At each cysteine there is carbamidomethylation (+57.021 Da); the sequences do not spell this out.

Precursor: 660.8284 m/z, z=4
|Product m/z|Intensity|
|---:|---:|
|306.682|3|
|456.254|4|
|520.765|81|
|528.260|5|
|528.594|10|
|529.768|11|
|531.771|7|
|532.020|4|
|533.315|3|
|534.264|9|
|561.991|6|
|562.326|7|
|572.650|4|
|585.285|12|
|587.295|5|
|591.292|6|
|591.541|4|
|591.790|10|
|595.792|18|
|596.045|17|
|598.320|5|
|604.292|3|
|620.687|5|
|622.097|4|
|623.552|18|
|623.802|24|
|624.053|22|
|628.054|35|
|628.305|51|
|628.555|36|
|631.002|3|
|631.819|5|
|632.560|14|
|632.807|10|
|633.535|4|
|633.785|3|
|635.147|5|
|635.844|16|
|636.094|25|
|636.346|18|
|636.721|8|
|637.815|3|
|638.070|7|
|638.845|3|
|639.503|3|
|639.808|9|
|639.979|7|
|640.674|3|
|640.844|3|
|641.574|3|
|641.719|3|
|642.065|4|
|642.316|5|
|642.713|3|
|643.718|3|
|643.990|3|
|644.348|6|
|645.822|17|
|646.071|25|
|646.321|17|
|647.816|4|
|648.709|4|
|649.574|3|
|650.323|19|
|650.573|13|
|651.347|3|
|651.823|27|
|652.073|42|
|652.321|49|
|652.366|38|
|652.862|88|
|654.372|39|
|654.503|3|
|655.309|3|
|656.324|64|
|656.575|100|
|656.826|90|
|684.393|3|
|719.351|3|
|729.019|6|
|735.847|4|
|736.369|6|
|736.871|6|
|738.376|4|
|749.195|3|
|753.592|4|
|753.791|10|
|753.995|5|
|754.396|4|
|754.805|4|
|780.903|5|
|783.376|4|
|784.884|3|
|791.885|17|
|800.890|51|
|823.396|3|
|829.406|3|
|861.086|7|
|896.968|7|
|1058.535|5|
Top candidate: RVAERAAGGGDERQEGGGGRRGAEEL, 0.90
Modifications: none
Precursor mass error: -1.0 ppm
Matched intensity: 34%
Bonds covered: 7 of 25
Protein: 38 kDa RNA-binding protein (RB38, Q6EMK7)
Residues: 205-230
Neutral mass: 2639.284 Da
Stretches of unproven order: R1-E4, A6-D11, R13-E15, R21-L26
Assigned peaks:
- b5^2, 306.682
- b4, 456.254
- b11^2, 520.765
- b15^3, 528.260
- y11^2, 529.768
- y15^3, 534.264
- b12^2, 585.285
- b19^3, 604.292
- b20^3, 656.324
- p-NH3^4, 656.575
- p-NH3^4 M+1, 656.826
- y22^3, 729.019
- y14^2, 736.369
- y14^2 M+1, 736.871
- b15-NH3^2, 783.376
- b15^2, 791.885
- y15^2, 800.890
- y11, 1058.535

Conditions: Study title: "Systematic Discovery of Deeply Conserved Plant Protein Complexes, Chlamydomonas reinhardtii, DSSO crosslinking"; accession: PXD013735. Source species: Chlamydomonas reinhardtii. The sample: run type: fraction series; strain: UTEX 90; material: whole-cell native extract; treatment: DSSO crosslinking (0.5 mM, 1 hour); extract: size exclusion chromatography fraction of native extract; fraction: SEC fraction 19. The sample was digested using chymotrypsin. Setup: Orbitrap Fusion Lumos, CID.